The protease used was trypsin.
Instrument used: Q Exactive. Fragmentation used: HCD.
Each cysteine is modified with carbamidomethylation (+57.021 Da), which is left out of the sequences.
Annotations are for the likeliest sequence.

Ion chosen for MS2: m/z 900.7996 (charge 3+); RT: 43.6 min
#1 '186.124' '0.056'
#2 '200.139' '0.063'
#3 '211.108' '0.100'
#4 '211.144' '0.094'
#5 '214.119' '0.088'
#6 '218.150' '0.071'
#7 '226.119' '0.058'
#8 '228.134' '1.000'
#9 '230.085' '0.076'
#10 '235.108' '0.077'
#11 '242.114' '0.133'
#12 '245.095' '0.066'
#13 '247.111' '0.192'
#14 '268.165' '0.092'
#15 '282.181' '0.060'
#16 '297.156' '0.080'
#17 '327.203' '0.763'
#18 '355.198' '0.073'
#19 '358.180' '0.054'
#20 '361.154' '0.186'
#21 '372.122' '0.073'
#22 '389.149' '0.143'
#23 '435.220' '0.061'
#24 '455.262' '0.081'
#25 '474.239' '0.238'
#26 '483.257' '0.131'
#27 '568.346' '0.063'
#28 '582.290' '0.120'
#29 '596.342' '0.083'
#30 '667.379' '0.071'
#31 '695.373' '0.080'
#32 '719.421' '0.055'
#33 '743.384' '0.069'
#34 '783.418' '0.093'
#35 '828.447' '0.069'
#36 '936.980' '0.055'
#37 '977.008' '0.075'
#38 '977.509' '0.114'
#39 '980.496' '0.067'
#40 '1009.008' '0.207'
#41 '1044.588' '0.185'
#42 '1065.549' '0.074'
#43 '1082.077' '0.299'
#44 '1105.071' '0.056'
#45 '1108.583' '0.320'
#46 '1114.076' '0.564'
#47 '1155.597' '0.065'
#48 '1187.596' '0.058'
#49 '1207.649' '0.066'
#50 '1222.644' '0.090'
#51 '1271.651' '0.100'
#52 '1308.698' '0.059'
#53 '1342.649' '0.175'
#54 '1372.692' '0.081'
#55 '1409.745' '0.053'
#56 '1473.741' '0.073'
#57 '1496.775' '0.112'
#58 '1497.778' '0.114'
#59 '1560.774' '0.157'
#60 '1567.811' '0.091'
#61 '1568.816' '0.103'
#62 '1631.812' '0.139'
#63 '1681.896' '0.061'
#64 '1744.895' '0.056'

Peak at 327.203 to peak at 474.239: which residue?
Subtraction gives 147.036, which matches the residue mass of methionine (M) with oxidation (147.035).

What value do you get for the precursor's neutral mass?
2699.377 Da, obtained as 3 × (m/z − 1.00728).

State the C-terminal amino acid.
K, that is, lysine.

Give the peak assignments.
218.150 y(2) +AK | 783.418 y(6) | 1108.583 y(9) +PLD | 1271.651 y(10) +Y | 1372.692 y(11) +T | 1473.741 y(12) +T | 1560.774 y(13) +S | 1631.812 y(14) +A | 1744.895 y(15) +L | 936.980 y(17)++ +GA | 980.496 y(18)++ +S | 1009.008 y(19)++ +G | 1065.549 y(20)++ +L | 1114.076 y(21)++ +P | 1187.596 y(22)++ +M(+15.99) | 228.134 b(2) +IN | 327.203 b(3) +V | 474.239 b(4) +M(+15.99) | 719.421 y(6)-CH4SO | 1044.588 y(9)-CH4SO | 1207.649 y(10)-CH4SO | 1308.698 y(11)-CH4SO | 1409.745 y(12)-CH4SO | 1496.775 y(13)-CH4SO | 1567.811 y(14)-CH4SO | 977.008 y(19)-CH4SO++ | 1082.077 y(21)-CH4SO++ | 1105.071 y(21)-H2O++ | 1155.597 y(22)-CH4SO++ | 211.108 b(2)-NH3 | 200.139 a(2) | 186.124 internal NV-CO | 211.144 internal PL | 214.119 internal NV | 245.095 internal M(+15.99)P | 247.111 internal VM(+15.99) | 268.165 internal PLG | 355.198 internal PLGS | 358.180 internal M(+15.99)PL | 361.154 internal NVM(+15.99) | 483.257 internal PLGSGA | 977.509 y(19)-CH4SO++ isotope | 1497.778 y(13)-CH4SO isotope | 1568.816 y(14)-CH4SO isotope

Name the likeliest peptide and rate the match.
{"INVM(+15.99)PLGSGALASTTYPLDRYM(+15.99)VAK": "99%"}

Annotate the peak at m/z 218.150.
m/z 218.150 is y(2): the last 2 residues (AK), charge 1+.

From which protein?
Argininosuccinate lyase (argH, A3DBU0, Acetivibrio thermocellus), residues 189 to 213.

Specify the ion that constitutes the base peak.
The m/z 228.134 peak is b(2), meaning the first 2 residues (IN), charge 1+.

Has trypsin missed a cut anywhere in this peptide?
Missed sites: 1, after R20.